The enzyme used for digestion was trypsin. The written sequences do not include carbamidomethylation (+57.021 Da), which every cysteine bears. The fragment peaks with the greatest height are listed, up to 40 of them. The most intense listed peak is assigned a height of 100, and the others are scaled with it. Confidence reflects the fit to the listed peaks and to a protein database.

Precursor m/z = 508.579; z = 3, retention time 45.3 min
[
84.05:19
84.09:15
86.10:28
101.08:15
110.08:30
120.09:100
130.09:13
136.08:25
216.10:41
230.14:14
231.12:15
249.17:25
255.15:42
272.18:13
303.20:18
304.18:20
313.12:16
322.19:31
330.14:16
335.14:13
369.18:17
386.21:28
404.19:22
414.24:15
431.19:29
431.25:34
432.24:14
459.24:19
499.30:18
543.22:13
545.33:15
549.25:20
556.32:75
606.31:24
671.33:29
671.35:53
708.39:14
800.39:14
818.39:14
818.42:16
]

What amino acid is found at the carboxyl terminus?
Arginine [R].

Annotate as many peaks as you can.
386.21 y3 +NPR, 499.30 y4 +I, 556.32 y5 +G, 671.35 y6 +N(deam), 818.42 y7 +F, 216.10 b2 +TN, 330.14 b3 +N, 431.19 b4 +T, 255.15 y2-NH3, 369.18 y3-NH3, 313.12 b3-NH3

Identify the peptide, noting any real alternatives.
TNNTFQFN(deam)GINPR, 99%

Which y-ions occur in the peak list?
y3, y4, y5, y6 and y7.

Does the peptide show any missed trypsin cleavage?
There are none.

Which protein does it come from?
Restriction endonuclease (RGC63_06625, A0AAW9KDU4, Helicobacter pylori), residues 87 to 99; it is shared, with other genes numbering 15.

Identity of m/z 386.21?
The ion y3 accounts for m/z 386.21: the last 3 residues (NPR), charge 1+.